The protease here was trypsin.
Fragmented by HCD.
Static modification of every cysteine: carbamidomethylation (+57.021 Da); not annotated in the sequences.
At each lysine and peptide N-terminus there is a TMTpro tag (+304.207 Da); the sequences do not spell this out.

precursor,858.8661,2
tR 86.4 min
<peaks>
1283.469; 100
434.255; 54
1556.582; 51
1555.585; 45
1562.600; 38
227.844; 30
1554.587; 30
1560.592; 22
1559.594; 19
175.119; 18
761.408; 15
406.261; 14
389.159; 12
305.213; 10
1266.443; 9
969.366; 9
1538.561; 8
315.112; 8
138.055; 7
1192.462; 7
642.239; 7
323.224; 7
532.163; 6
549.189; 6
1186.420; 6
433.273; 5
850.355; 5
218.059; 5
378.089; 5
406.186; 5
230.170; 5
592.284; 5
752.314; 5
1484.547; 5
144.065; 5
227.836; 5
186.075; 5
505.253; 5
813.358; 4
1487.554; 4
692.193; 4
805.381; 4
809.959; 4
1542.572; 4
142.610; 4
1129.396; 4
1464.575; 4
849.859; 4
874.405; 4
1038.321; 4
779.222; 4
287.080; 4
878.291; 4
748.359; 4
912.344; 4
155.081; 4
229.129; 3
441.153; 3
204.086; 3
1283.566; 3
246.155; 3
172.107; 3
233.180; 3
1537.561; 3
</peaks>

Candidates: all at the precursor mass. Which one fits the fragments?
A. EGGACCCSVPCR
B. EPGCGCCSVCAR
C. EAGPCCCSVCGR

EPGCGCCSVCAR, choice B. How many b and y ions match? 4 for A, 15 for B and 4 for C.

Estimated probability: 99%
Peak assignments:
- 175.119: y1
- 246.155: y2
- 406.186: y3
- 505.253: y4
- 592.284: y5
- 752.314: y6
- 912.344: y7
- 969.366: y8
- 1129.396: y9
- 1186.420: y10
- 1283.469: y11
- 642.239: y11++
- 434.255: b1
- 748.359: b4
- 805.381: b5
- 229.129: y2-NH3
- 389.159: y3-NH3
- 1266.443: y11-NH3
- 406.261: a1
- 849.859: parent-H2O++
- 850.355: parent-NH3++
- 155.081: internal PG
- 218.059: internal GC
- 315.112: internal PGC
- 378.089: internal CGC
- 532.163: internal PGCGC
- 692.193: internal PGCGCC
- 305.213: whole tag